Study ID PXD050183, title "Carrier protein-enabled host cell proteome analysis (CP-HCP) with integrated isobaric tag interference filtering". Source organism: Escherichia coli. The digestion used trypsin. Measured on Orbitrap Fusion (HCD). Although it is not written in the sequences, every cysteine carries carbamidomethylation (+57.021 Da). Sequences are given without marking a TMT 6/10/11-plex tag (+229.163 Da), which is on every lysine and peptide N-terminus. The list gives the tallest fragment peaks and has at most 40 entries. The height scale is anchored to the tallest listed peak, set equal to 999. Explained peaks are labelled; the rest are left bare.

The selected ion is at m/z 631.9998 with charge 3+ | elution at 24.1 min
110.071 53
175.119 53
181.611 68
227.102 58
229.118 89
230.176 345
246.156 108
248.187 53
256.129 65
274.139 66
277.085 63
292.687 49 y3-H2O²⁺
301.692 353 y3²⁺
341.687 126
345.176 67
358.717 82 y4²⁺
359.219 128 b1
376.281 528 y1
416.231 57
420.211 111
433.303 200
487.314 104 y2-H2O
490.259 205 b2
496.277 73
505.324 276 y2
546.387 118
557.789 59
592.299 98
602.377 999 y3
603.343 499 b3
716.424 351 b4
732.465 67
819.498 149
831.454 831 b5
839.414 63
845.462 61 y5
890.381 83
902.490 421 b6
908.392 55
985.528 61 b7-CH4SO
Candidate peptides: {"EMLLDAM[Oxidation]ENPEK": "99%"}
Calculated mass: 1892.9629 Da
Mass error: +7.7 ppm
Share of listed intensity explained: 68%
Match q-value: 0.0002
Order taken from the database: none